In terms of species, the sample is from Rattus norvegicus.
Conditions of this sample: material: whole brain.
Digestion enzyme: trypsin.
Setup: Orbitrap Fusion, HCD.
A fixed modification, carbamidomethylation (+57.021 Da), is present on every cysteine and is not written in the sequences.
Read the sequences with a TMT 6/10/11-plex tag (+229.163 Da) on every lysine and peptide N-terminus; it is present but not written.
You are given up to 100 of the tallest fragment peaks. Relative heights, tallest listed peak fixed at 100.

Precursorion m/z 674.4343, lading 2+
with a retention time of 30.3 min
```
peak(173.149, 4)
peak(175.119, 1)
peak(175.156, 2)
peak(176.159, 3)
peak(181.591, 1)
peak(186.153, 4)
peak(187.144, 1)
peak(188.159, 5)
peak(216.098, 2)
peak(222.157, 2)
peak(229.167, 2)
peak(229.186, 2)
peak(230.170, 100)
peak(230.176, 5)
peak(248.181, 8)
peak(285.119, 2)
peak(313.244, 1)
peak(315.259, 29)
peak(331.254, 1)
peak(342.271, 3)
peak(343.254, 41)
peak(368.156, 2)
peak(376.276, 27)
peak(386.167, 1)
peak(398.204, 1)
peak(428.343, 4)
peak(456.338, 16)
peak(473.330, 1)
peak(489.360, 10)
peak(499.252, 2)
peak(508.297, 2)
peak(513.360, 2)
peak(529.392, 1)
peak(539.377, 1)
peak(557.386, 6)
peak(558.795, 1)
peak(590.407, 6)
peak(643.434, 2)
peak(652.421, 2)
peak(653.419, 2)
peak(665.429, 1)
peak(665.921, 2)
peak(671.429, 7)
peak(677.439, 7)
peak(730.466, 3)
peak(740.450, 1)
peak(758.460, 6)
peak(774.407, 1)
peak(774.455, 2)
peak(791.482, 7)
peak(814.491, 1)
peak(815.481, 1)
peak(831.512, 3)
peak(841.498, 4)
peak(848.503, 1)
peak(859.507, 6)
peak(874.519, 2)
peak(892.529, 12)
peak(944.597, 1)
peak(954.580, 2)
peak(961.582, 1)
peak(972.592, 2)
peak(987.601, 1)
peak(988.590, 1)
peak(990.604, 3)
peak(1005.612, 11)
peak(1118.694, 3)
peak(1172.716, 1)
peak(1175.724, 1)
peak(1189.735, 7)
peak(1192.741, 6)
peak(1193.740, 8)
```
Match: IITNSTLK
Estimated confidence: near certain, 99%
Intensity explained: 77%
Bonds covered: 7 of 7
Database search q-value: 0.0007
Source protein: Neurofibromin 1 (Nf1, A0A0G2JWL3)
Location: 417-424
Order taken from the database: none
Fragment annotation: y1 376.276, y2 489.360, y3 590.407, y4 677.439, y5 791.482, y6 892.529, y7 1005.612, b1 343.254, b2 456.338, b3 557.386, b4 671.429, b5 758.460, b6 859.507, b7 972.592, y5-NH3 774.455, y6-H2O 874.519, y7-H2O 987.601, y7-NH3 988.590, b3-H2O 539.377, b4-H2O 653.419, b5-H2O 740.450, b6-H2O 841.498, b7-H2O 954.580, a1 315.259, a2 428.343, a3 529.392, a4 643.434, a5 730.466, a6 831.512, a7 944.597, parent-H2O++ 665.429, parent-NH3++ 665.921, internal TN 216.098, cleaved tag 230.170